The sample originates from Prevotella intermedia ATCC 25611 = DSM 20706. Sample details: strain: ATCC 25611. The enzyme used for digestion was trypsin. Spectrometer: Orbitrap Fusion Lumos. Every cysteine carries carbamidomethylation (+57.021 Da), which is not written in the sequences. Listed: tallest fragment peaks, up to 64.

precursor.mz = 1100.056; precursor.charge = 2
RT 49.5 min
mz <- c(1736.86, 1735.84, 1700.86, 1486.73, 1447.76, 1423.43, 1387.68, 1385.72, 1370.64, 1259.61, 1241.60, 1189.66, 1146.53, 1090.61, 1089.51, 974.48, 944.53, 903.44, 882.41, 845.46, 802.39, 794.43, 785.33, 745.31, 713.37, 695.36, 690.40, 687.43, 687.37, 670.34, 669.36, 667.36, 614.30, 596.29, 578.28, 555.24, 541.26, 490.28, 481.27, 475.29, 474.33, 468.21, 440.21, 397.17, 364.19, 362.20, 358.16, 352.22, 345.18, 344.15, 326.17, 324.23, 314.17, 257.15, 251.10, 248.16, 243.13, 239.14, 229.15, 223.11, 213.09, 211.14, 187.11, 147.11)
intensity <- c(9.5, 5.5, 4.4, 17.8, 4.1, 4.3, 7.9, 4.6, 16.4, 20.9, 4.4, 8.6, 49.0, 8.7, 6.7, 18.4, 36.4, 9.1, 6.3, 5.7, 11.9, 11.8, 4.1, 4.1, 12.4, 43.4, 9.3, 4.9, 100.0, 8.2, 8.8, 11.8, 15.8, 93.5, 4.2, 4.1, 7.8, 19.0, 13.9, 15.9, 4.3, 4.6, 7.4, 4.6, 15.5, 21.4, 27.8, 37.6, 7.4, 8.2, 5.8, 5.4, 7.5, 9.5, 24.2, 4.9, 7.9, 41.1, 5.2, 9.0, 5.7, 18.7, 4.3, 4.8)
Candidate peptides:
#1 [Acetyl]-TLIEDVVQLGDATDPDINTK 0.50
Neutral mass: 2198.097 Da
Explained peaks:
147.11	y1 +K
248.16	y2 +T
362.20	y3 +N
475.29	y4 +I
687.37	y6 +PD
802.39	y7 +D
903.44	y8 +T
974.48	y9 +A
1089.51	y10 +D
1146.53	y11 +G
1259.61	y12 +L
1387.68	y13 +Q
1486.73	y14 +V
257.15	b2 +[Acetyl]-TL
614.30	b5 +IED
713.37	b6 +V
345.18	y3-NH3
669.36	y6-H2O
670.34	y6-NH3
1241.60	y12-H2O
1370.64	y13-NH3
239.14	b2-H2O
352.22	b3-H2O
481.27	b4-H2O
596.29	b5-H2O
695.36	b6-H2O
794.43	b7-H2O
229.15	a2
213.09	int. DP
243.13	int. IE
314.17	int. DVV
326.17	int. PDI
344.15	int. EDV
358.16	int. IED
440.21	int. PDIN
541.26	int. PDINT